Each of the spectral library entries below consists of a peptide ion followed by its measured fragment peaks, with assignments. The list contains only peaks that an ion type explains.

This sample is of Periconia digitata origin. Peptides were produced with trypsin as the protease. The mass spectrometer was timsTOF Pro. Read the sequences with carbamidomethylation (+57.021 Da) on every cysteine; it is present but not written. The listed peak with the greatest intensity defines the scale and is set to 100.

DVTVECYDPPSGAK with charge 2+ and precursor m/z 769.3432
1) 218.150	2 [y(2)]
2) 275.173	2 [y(3)]
3) 298.134	3 [b(3)-H2O]
4) 316.146	11 [b(3)]
5) 397.204	19 [b(4)-H2O]
6) 415.212	12 [b(4)]
7) 459.248	7 [y(5)]
8) 526.255	5 [b(5)-H2O]
9) 538.293	4 [y(6)-H2O]
10) 544.253	12 [b(5)]
11) 556.303	94 [y(6)]
12) 611.766	4 [y(11)++]
13) 671.337	25 [y(7)]
14) 704.283	9 [b(6)]
15) 834.394	19 [y(8)]
16) 849.337	3 [b(7)-H2O]
17) 867.344	5 [b(7)]
18) 964.379	2 [b(8)-H2O]
19) 982.379	8 [b(8)]
20) 994.426	75 [y(9)]
21) 1079.429	4 [b(9)]
22) 1105.449	8 [y(10)-H2O]
23) 1123.470	100 [y(10)]
24) 1222.540	14 [y(11)]
25) 1306.560	11 [y(12)-NH3]
26) 1323.586	49 [y(12)]
How sure: very high, 99%

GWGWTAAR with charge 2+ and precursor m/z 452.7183
1) 244.101	2 [b(2)]
2) 301.132	2 [b(3)]
3) 317.187	2 [y(3)]
4) 418.235	15 [y(4)]
5) 604.311	12 [y(5)]
6) 643.328	5 [y(6)-H2O]
7) 644.319	1 [y(6)-NH3]
8) 661.336	100 [y(6)]
How sure: very high, 99%